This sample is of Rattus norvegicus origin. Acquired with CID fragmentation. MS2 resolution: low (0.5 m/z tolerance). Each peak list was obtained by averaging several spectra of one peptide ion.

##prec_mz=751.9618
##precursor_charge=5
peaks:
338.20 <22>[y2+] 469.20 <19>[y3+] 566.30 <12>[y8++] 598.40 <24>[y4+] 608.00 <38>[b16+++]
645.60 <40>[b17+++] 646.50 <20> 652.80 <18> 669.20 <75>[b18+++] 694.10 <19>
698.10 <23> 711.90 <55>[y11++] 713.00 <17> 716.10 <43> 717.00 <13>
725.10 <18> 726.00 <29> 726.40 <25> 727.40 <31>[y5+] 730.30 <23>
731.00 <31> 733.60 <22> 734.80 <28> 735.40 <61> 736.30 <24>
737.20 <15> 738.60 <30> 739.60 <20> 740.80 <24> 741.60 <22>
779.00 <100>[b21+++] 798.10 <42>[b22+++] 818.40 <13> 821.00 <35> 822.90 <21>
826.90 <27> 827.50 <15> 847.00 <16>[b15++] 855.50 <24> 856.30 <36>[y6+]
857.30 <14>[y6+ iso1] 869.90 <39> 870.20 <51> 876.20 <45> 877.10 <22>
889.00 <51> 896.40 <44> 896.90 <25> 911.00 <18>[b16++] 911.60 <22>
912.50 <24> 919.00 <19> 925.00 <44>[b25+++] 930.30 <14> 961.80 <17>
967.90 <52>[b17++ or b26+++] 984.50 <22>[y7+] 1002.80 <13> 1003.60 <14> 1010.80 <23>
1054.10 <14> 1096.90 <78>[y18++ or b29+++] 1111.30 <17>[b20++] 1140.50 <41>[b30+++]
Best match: VVFEKPFGHDHLSAQQLASELGSFFQEEEMYR (prob. 0.99)
Modifications: none | Formula: C170H247N43O52S | Calculated monoisotopic mass: 3754.7726 Da | Intensity explained: 42% | Backbone bonds with an ion: 14 of 31